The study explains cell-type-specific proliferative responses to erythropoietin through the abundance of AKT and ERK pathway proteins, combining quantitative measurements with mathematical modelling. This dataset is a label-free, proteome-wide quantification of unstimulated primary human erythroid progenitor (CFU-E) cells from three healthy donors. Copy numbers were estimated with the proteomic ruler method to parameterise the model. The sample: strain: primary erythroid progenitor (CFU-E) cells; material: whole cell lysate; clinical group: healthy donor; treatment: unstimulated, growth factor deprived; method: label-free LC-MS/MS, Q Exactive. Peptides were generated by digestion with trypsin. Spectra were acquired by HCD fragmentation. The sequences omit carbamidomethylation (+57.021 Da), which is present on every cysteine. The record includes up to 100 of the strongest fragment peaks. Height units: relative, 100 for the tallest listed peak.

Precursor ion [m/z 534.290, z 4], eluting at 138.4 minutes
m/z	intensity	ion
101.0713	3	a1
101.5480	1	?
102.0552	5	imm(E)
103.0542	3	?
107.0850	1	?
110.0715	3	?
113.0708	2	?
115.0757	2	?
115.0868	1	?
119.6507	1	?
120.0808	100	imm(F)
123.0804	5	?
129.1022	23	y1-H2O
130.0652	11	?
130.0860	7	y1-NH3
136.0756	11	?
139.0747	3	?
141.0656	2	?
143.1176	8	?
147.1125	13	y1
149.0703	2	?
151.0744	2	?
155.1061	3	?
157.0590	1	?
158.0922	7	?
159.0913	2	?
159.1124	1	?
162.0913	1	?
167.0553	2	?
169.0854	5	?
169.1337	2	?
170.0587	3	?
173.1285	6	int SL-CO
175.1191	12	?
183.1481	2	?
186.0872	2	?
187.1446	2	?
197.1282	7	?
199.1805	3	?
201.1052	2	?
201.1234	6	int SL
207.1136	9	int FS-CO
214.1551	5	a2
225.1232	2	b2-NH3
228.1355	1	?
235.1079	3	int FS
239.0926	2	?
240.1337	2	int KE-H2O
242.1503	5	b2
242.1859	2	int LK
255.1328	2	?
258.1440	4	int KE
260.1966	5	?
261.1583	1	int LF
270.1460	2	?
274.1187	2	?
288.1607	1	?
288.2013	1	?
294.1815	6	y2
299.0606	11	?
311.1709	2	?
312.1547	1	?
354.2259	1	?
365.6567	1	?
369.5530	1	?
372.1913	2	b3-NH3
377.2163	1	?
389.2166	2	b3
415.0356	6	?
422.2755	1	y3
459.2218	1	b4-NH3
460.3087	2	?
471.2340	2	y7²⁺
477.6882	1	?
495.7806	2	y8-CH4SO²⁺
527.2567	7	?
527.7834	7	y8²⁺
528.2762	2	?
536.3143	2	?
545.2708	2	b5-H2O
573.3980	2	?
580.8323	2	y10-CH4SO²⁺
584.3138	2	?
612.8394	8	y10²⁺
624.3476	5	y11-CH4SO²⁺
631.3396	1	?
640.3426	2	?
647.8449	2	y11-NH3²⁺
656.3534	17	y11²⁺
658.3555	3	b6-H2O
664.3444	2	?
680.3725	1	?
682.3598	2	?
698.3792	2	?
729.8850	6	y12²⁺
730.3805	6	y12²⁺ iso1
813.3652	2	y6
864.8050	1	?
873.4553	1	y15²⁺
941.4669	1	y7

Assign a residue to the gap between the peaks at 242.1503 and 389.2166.
Measured gap 147.0663 versus residue mass 147.0684: a match to phenylalanine (F).

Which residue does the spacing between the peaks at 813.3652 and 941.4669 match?
The gap is 128.1017, which matches lysine (K), residue mass 128.0950.

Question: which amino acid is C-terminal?
It is lysine (K).

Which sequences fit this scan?
QLFSSLFSGILKEM[+15.9949]DKFK
P(correct): 0.99
Close rivals: none found